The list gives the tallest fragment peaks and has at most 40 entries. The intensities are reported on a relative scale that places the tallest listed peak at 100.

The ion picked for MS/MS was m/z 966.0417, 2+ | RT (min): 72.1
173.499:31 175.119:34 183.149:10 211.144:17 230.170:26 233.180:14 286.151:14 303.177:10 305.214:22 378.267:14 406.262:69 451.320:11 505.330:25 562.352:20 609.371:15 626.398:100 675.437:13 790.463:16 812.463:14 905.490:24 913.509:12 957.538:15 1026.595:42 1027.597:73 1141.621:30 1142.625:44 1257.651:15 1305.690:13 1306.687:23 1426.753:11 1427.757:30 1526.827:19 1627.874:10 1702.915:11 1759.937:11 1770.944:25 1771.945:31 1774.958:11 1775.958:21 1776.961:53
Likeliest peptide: (+304.21)-TVGIDDLTGEPLIQR
Match confidence: near certain
Molecular formula: C78[13C]7H144N20[15N]2O28
Calculated monoisotopic mass: 1930.0696 Da
Precursor mass error: -0.4 ppm
Protein's organism: Rattus norvegicus
Order taken from the database: G9-E10, P11-I13
Fragment ions: 626.40 y5 | 406.26 b1 | 1026.60 y9 | 175.12 y1 | 1141.62 y10 | 505.33 b2 | 905.49 b6 | 305.21 cleaved tag | 562.35 b3 | 211.14 internal PL | 790.46 b5 | 609.37 y5-NH3 | 957.54 prec-NH3^2 | 378.27 a1 | 812.46 y7 | 286.15 y2-NH3 | 1305.69 b10 | 675.44 b4 | 913.51 y8 | 1426.75 y13 | 303.18 y2 | 183.15 internal PL-CO

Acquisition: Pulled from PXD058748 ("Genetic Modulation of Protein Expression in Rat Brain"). Sampled organism(s): Rattus norvegicus. Sample details: material: whole brain. For digestion, trypsin was used. Instrument = Orbitrap Fusion; fragmentation = HCD.